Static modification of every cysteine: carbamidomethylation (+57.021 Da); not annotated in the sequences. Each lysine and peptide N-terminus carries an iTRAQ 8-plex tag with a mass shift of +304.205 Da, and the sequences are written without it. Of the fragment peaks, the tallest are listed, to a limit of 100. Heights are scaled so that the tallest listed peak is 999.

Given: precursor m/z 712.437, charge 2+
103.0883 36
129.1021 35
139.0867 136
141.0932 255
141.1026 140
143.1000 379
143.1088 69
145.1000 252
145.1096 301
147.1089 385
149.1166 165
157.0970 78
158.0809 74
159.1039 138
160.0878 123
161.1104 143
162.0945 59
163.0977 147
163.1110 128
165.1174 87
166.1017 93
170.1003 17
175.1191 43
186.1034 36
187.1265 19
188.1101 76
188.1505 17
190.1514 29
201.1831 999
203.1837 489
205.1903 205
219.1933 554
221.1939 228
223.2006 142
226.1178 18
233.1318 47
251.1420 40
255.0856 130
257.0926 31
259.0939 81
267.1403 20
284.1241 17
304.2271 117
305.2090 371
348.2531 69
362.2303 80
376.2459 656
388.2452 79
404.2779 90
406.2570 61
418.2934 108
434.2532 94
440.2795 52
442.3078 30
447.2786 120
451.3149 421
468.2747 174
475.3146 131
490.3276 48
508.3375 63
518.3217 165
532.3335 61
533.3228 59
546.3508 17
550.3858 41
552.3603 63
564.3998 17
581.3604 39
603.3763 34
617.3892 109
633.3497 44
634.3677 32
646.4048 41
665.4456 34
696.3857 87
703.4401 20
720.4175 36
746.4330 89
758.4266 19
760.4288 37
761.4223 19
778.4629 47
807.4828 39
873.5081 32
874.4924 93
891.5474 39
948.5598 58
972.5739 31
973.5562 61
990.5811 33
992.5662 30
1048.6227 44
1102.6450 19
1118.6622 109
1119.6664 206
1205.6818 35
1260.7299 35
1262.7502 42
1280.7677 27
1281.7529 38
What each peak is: 451.3149 is y1 +K, 550.3858 is y2 +V, 807.4828 is y4 +EQ, 1048.6227 is y7 +AAV, 376.2459 is b1 +A, 518.3217 is b3 +AA, 617.3892 is b4 +V, 746.4330 is b5 +E, 874.4924 is b6 +Q, 973.5562 is b7 +V, 348.2531 is a1, 490.3276 is a3, 305.2090 is cleaved tag
Top candidate: AAAVEQVK, near certain
Mods: only the fixed ones | Share of listed intensity explained: 20% | Protein match: Signal recognition particle receptor FtsY (ftsY, B0JNC6) | Residues: 288-295 | Organism: Microcystis aeruginosa | Measured neutral mass: 1422.859 Da | Order taken from the database: none

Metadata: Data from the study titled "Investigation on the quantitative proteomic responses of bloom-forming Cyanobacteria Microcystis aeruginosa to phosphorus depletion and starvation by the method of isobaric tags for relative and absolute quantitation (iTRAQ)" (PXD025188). The sample under study is from Microcystis aeruginosa. Enzymatic digestion was performed using trypsin. Fragmentation was carried out by HCD, with Q Exactive HF as the instrument.